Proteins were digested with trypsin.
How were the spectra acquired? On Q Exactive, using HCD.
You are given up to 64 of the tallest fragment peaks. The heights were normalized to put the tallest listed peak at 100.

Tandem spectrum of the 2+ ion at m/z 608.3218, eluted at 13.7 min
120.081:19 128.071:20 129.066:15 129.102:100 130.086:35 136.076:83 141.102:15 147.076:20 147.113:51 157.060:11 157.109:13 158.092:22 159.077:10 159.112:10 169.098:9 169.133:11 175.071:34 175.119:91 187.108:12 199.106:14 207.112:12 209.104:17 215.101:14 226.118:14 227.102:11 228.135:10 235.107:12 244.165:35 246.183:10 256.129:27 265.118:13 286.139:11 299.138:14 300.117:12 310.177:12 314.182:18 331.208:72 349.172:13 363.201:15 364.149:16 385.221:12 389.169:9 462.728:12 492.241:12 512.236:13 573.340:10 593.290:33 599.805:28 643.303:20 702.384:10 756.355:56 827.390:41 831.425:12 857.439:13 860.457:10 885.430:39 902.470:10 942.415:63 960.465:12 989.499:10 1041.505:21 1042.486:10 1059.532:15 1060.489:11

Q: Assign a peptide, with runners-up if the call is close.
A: RVEEELEK[Formyl]R
Posterior probability: 0.90

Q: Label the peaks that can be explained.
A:
m/z 175.12: y1 +R
m/z 331.21: y2 +K[Formyl]
m/z 573.34: y4 +LE
m/z 702.38: y5 +E
m/z 831.43: y6 +E
m/z 960.47: y7 +E
m/z 1059.53: y8 +V
m/z 385.22: b3 +RVE
m/z 643.30: b5 +EE
m/z 885.43: b7 +LE
m/z 1041.51: b8 +K[Formyl]
m/z 157.11: y1-18
m/z 158.09: y1-17
m/z 314.18: y2-17
m/z 857.44: a7
m/z 599.81: parent-17^2

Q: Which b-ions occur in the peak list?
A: b3, b5, b7 and b8.

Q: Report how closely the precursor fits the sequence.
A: Calculated m/z 608.3200 implies an error of +2.9 ppm.

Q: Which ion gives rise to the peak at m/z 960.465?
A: That peak, m/z 960.465, is y7: the last 7 residues (EEELEKR), charge 1+.